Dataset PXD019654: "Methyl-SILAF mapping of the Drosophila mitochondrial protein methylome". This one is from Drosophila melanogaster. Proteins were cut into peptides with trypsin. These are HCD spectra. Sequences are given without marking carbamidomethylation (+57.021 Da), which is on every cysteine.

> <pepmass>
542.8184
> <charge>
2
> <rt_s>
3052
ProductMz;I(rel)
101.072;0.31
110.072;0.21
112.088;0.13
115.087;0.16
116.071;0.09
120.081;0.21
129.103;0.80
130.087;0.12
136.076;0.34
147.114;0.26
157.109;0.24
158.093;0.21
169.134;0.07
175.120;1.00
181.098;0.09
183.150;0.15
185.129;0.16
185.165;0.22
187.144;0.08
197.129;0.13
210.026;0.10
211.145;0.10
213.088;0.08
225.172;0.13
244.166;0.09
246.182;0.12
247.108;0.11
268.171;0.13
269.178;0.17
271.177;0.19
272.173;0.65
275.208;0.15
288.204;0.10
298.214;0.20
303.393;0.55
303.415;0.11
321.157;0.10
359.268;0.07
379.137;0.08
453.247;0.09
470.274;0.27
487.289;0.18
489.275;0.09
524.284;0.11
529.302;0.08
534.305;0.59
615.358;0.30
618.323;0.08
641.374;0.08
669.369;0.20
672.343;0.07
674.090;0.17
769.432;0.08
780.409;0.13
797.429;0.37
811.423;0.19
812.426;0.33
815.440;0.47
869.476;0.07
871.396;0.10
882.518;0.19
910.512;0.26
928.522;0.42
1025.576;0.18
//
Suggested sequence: RLAEAQQLR (near certain, 99%)
Monoisotopic mass: 1083.6149 Da; Precursor mass error: +6.8 ppm; Bond coverage: 6 of 8; Source protein: dihydrolipoyllysine-residue acetyltransferase (Dlat, Q9VM14); Position in protein: 233-241; Order taken from the database: A3-E4, A5-Q6
Labelled peaks: imm(Q) (101.072), imm(R-NH3) (112.088), y1-H2O (157.109), y1-NH3 (158.093), y1 (175.120), y2-NH3 (271.177), y2 (288.204), b4-NH3 (453.247), b4 (470.274), b5-NH3 (524.284), precursor-NH3²⁺ (534.305), y5 (615.358), a6 (641.374), b6 (669.369), a7 (769.432), b7-NH3 (780.409), b7 (797.429), y7 (815.440), a8 (882.518), b8 (910.512), y8 (928.522)